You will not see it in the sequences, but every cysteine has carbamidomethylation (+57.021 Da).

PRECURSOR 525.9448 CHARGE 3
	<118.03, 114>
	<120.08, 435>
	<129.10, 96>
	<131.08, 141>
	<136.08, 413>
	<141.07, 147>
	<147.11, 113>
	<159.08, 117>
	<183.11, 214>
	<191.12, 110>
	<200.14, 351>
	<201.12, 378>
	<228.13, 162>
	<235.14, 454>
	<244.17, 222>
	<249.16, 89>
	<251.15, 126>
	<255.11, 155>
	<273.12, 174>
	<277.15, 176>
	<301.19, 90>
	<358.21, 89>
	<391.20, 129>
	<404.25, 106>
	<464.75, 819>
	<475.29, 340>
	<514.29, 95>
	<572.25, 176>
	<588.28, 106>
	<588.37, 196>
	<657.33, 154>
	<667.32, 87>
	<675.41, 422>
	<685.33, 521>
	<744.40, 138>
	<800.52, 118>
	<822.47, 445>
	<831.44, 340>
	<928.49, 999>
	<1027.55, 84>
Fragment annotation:
  147.11 y1 +K
  244.17 y2 +P
  744.40 y6
  831.44 y7 +S
  928.49 y8 +P
  464.75 y8(2+)
  1027.55 y9 +V
  514.29 y9(2+)
  159.08 b2 +GT
  273.12 b3 +N
  129.10 y1-H2O
  141.07 b2-H2O
  255.11 b3-H2O
  131.08 a2
  200.14 internal-NI-CO
  228.13 internal-NI
  249.16 internal-IY-CO
  251.15 internal-HL
  277.15 internal-IY
  391.20 internal-NIY
  572.25 internal-PSSYH
  685.33 internal-PSSYHL
  136.08 imm(Y)
Candidate peptides:
1. GTNIYVPSSYHLPK (99%)
Calculated mass: 1574.8093 Da
Backbone bonds with an ion: 8 of 13
From protein: SMC5-SMC6 complex localization factor protein 2 (SLF2, Q8IX21)
Protein's organism: Homo sapiens
Precursor neutral mass: 1574.813 Da
Order not shown by the fragments: G1-T2, I4-Y5, S9-L12

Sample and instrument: The specimen is from Homo sapiens. Conditions of this sample: strain: U2OS; treatment: hydroxyurea; time: 24 h; extract: His10-SUMO-2 conjugate purification (denaturing). The protease used was trypsin. Fragmentation used: HCD.